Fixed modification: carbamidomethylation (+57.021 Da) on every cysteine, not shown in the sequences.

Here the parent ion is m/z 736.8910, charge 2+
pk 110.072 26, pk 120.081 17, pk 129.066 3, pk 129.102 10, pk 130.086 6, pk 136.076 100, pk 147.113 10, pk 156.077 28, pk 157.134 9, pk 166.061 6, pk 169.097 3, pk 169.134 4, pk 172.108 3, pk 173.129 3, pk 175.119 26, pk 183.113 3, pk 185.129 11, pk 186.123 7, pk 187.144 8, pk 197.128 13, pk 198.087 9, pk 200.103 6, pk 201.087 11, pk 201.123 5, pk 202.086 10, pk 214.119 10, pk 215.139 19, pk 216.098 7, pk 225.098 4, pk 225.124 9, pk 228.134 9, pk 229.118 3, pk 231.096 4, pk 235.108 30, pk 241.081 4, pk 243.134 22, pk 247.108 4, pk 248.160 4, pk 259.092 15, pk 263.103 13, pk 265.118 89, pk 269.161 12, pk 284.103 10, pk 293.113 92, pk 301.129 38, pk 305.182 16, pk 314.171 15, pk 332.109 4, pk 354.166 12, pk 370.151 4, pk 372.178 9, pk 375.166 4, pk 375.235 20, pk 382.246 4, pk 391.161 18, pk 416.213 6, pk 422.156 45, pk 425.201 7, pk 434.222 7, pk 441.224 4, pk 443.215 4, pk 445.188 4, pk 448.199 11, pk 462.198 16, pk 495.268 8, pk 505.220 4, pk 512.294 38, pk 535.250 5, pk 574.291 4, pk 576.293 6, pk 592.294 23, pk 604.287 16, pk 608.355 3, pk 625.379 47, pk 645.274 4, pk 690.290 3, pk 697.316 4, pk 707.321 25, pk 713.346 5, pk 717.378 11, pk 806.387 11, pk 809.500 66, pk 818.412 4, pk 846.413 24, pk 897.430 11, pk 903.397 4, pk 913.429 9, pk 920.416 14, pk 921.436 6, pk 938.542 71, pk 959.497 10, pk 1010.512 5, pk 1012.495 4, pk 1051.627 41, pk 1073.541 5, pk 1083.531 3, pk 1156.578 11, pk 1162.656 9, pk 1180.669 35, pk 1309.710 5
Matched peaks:
- 175.119: y1 +R
- 375.235: y3 +SL
- 512.294: y4 +H
- 625.379: y5 +I
- 809.500: y7 +AI
- 938.542: y8 +E
- 1051.627: y9 +L
- 1180.669: y10 +E
- 1309.710: y11 +E
- 293.113: b2 +YE
- 422.156: b3 +E
- 495.268: y4-NH3
- 608.355: y5-NH3
- 1162.656: y10-H2O
- 265.118: a2
- 157.134: internal-AI-CO
- 173.129: internal-SL-CO
- 183.113: internal-SL-H2O
- 185.129: internal-AI
- 201.087: internal-EA
- 201.123: internal-SL
- 215.139: internal-EL-CO
- 225.098: internal-HS
- 225.124: internal-EL-H2O
- 231.096: internal-EE-CO
- 241.081: internal-EE-H2O
- 243.134: internal-EL
- 259.092: internal-EE
- 314.171: internal-LEA
- 354.166: internal-EEL-H2O
- 372.178: internal-EEL
- 443.215: internal-ELEA
- 110.072: H immonium
- 136.076: Y immonium
Putative IDs:
  YEELEAIIHSLR [99%]
Calculated monoisotopic mass: 1471.7671 Da | Share of listed intensity explained: 59%

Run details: The study's record names Spodoptera frugiperda and Trichoplusia ni. Recorded for this sample: strain: Sf21; material: cells; extract: tryptic peptides, high pH reversed-phase prefractionated; method: MaxQuant Andromeda peak list, HCD FTMS. Proteins were subjected to digestion with trypsin. The peak lists were processed by MaxQuant, which moves fragments of known charge to their 1+ m/z.